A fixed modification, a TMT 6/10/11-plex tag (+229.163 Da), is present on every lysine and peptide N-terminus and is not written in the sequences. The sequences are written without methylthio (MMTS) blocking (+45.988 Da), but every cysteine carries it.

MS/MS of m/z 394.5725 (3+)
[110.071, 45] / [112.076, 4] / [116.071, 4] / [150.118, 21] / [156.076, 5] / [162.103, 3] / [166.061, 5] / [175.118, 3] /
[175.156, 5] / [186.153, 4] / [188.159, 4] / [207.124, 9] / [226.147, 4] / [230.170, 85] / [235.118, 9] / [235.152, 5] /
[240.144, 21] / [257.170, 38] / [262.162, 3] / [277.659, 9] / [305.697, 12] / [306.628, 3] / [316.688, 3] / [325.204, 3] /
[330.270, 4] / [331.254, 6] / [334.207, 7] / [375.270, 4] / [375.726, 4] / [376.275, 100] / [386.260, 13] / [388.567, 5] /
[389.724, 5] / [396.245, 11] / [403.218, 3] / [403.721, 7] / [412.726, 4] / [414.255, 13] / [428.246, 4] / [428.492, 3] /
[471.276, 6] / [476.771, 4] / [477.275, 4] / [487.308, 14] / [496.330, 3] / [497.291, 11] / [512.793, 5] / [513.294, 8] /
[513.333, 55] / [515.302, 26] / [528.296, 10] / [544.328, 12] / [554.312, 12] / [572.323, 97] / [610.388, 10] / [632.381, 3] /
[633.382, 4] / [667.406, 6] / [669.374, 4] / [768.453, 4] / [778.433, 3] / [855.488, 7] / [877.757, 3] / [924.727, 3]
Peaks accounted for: 110.071 immonium H, 207.124 PH-CO internal, 230.170 whole tag, 235.118 PH internal, 257.170 y_2++, 305.697 y_3++, 334.207 y_4++, 375.726 y_5-H2O++, 376.275 y_1, 386.260 a_2, 388.567 precursor-H2O+++, 396.245 b_2-H2O, 403.721 b_6++, 414.255 b_2, 428.246 y_6++, 487.308 a_3, 497.291 b_3-H2O, 513.333 y_2, 515.302 b_3, 544.328 a_4, 554.312 b_4-H2O, 572.323 b_4, 610.388 y_3, 667.406 y_4, 669.374 b_5, 768.453 y_5, 855.488 y_6
Possible sequences:
- PSTGPHK, 99%
Monoisotopic mass: 1180.6970 Da
Precursor error: -1.1 ppm
Matched intensity: 76%
Backbone bonds with an ion: 6 of 6
Precursor neutral mass: 1180.696 Da
Order taken from the database: none

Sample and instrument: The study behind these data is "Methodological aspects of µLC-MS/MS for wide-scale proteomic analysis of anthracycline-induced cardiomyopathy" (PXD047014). Sampled organism(s): Oryctolagus cuniculus. The study tests whether microflow LC-MS/MS can replace nanoflow LC-MS/MS for deep TMT-based proteomics, applied to rabbit left ventricular myocardium from severe daunorubicin-induced cardiomyopathy. Three daunorubicin-treated and three saline control rabbits were TMT-labelled, pooled, and analysed after 1D or 2D (high-pH fractionation) separation. The peptides come from proteins digested with trypsin. Acquired on Q Exactive with HCD.